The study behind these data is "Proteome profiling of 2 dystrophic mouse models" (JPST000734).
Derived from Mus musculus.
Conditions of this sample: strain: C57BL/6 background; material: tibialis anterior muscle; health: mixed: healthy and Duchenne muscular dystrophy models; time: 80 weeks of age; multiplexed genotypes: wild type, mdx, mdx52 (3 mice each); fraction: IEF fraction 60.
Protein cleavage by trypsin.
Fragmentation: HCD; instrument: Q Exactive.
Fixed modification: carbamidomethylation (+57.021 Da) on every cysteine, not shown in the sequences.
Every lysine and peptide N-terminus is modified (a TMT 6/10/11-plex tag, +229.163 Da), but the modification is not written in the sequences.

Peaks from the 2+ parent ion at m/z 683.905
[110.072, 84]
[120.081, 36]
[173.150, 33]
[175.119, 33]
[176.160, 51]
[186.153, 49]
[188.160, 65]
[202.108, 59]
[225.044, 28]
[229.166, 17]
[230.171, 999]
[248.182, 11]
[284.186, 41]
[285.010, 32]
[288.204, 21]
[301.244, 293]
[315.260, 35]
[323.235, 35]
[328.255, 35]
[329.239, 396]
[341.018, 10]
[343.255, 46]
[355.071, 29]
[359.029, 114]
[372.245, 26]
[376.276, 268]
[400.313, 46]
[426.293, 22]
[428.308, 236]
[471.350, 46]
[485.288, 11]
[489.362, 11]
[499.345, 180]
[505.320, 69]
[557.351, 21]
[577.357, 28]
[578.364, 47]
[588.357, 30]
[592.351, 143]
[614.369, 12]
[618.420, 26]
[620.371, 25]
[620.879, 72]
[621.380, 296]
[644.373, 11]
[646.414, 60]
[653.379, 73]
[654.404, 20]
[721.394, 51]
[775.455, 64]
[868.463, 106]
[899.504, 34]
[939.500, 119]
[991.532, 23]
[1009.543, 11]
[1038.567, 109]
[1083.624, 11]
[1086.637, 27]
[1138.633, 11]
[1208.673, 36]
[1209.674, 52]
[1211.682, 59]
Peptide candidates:
- VVAFESEK [99%]
Calculated monoisotopic mass: 1365.7910 Da | Share of listed intensity explained: 65% | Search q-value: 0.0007 | Source protein: Dimethyladenosine transferase 2, mitochondrial (Tfb2m, Q3TL26) | Location: 119-126 | Taxon: Mus musculus | Order taken from the database: none
Matched peaks:
[110.072, 84] "?"
[120.081, 36] "immonium F"
[173.150, 33] "?"
[175.119, 33] "?"
[176.160, 51] "?"
[186.153, 49] "?"
[188.160, 65] "?"
[202.108, 59] "?"
[225.044, 28] "?"
[229.166, 17] "?"
[230.171, 999] "tag ion"
[248.182, 11] "?"
[284.186, 41] "?"
[285.010, 32] "?"
[288.204, 21] "?"
[301.244, 293] "a1"
[315.260, 35] "?"
[323.235, 35] "?"
[328.255, 35] "?"
[329.239, 396] "b1"
[341.018, 10] "?"
[343.255, 46] "?"
[355.071, 29] "?"
[359.029, 114] "?"
[372.245, 26] "?"
[376.276, 268] "y1"
[400.313, 46] "a2"
[426.293, 22] "?"
[428.308, 236] "b2"
[471.350, 46] "a3"
[485.288, 11] "?"
[489.362, 11] "?"
[499.345, 180] "b3"
[505.320, 69] "y2"
[557.351, 21] "?"
[577.357, 28] "?"
[578.364, 47] "?"
[588.357, 30] "?"
[592.351, 143] "y3"
[614.369, 12] "?"
[618.420, 26] "a4"
[620.371, 25] "?"
[620.879, 72] "?"
[621.380, 296] "?"
[644.373, 11] "?"
[646.414, 60] "b4"
[653.379, 73] "?"
[654.404, 20] "?"
[721.394, 51] "y4"
[775.455, 64] "b5"
[868.463, 106] "y5"
[899.504, 34] "?"
[939.500, 119] "y6"
[991.532, 23] "b7"
[1009.543, 11] "?"
[1038.567, 109] "y7"
[1083.624, 11] "?"
[1086.637, 27] "?"
[1138.633, 11] "?"
[1208.673, 36] "?"
[1209.674, 52] "?"
[1211.682, 59] "?"